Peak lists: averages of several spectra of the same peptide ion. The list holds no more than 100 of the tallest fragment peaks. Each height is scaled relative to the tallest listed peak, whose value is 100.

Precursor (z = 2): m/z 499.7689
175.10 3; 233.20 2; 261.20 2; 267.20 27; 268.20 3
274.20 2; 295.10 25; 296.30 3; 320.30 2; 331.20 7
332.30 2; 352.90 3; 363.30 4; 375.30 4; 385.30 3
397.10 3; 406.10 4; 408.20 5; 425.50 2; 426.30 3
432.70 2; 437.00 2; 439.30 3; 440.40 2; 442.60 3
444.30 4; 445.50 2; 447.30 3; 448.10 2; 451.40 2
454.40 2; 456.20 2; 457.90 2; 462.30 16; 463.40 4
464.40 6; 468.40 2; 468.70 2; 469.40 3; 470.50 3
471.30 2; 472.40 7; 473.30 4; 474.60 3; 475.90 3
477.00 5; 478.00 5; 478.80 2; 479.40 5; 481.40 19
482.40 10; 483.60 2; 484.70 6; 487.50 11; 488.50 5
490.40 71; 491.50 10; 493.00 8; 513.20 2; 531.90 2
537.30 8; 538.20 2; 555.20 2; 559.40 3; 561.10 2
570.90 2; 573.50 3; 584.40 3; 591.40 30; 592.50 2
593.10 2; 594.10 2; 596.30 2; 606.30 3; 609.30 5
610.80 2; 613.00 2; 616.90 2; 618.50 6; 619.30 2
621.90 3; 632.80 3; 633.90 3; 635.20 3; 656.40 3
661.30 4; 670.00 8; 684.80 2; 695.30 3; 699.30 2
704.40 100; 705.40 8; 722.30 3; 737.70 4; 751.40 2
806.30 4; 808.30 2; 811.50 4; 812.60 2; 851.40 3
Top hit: FFIESTVR 99%
PTMs: none; Theoretical neutral mass: 997.5233 Da; Bond coverage: 6 of 7; Source protein: Spindle pole body-associated protein sad1 (sad1, Q09825); Residues: 297-304; Organism: Schizosaccharomyces pombe
Assignments: 175.10 -> y1, 267.20 -> a2, 274.20 -> y2, 295.10 -> b2, 375.30 -> y3, 408.20 -> b3, 444.30 -> y4-H2O, 462.30 -> y4, 463.40 -> y4 isotope, 490.40 -> prec-H2O++, 537.30 -> b4, 538.20 -> b4 isotope, 591.40 -> y5, 592.50 -> y5 isotope, 606.30 -> b5-H2O, 704.40 -> y6, 705.40 -> y6 isotope

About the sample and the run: The analysed material came from Schizosaccharomyces pombe. MS/MS fragmentation: CID. Low-resolution MS/MS; allow 0.5 m/z on fragment masses.